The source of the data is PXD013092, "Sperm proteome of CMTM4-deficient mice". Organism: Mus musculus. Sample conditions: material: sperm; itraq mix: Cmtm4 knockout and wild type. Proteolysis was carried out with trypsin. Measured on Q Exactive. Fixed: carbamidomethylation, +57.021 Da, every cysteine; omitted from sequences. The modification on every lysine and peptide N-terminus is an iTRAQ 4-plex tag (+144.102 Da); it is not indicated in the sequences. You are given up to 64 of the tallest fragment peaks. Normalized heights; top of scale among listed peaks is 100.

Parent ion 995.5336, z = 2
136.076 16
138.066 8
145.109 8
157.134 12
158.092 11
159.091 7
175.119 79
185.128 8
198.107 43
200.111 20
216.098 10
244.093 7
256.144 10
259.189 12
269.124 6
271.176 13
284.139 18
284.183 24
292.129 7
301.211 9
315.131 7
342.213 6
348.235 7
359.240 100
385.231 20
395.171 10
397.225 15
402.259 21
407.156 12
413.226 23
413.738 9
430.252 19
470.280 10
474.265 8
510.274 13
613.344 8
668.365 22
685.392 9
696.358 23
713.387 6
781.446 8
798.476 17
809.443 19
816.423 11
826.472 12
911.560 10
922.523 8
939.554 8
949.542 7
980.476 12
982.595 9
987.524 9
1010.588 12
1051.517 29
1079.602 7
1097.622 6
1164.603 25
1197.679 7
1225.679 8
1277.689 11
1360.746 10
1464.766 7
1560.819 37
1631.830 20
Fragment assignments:
y3: 359.240
y1: 175.119
y13: 1560.819
y9: 1051.517
y10: 1164.603
b2-NH3: 413.226
b4-NH3: 696.358
a2: 402.259
b12: 1631.830
b5-NH3: 809.443
b2: 430.252
PW internal: 284.139
a5: 798.476
Y immonium: 136.076
PWL internal: 397.225
y2-NH3: 271.176
b3-NH3: 510.274
b7: 1010.588
YQD internal: 407.156
b5: 826.472
LA-CO internal: 157.134
y8: 980.476
y11: 1277.689
y1-NH3: 158.092
b12++: 816.423
a6: 911.560
SQ internal: 216.098
PW-CO internal: 256.144
b1: 301.211
a4: 685.392
a7: 982.595
LA internal: 185.128
y4: 474.265
b9++: 613.344
b6-NH3: 922.523
b9: 1225.679
tag ion: 145.109
b6: 939.554
QY internal: 292.129
a9: 1197.679
QDA internal: 315.131
W immonium: 159.091
b8-H2O: 1079.602
QD internal: 244.093
b8: 1097.622
b4: 713.387
y3-NH3: 342.213
Best hit: REPWLLASQYQDAIR
Assignment confidence: very strong
Competing matches: none close
Elemental formula: C87[13C]3H140N25[15N]O25; Monoisotopic mass: 1989.0554 Da; Mass error: -1.4 ppm; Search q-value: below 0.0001; Source protein: Neutral alpha-glucosidase AB (Ganab, Q8BHN3); Residues: 684-698; Residues whose order the peaks leave open: P3-W4, Y10-Q11, A13-I14